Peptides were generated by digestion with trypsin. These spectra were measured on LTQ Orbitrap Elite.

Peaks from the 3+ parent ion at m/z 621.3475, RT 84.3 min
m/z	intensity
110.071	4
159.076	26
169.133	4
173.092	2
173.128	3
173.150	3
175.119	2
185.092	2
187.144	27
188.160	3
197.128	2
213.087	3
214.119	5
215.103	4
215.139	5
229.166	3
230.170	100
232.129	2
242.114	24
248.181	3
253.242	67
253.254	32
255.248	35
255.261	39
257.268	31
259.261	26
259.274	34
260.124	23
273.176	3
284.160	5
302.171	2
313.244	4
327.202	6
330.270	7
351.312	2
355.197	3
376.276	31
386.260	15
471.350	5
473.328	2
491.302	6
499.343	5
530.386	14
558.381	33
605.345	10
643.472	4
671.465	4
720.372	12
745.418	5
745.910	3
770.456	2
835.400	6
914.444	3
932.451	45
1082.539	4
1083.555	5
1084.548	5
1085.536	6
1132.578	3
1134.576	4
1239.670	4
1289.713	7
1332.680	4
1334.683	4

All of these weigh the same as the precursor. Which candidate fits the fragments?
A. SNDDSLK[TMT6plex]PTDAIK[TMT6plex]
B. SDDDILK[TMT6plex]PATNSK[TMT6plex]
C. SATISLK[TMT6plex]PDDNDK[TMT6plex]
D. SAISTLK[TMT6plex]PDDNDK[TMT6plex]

Candidate C. Looking at matched b and y ions, we get 1 for A, 1 for B, 10 for C and 8 for D.

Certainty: secure, 99%
Annotation:
376.28 y1
491.30 y2
605.35 y3
720.37 y4
835.40 y5
932.45 y6
1289.71 y7
745.42 y9^2+
159.08 b2
260.12 b3
914.44 y6-H2O
242.11 b3-H2O
355.20 b4-H2O
1239.67 b10-H2O
232.13 a3
284.16 internal-TIS-H2O
302.17 internal-TIS
558.38 internal-SLK[TMT6plex]
671.47 internal-ISLK[TMT6plex]
230.17 whole tag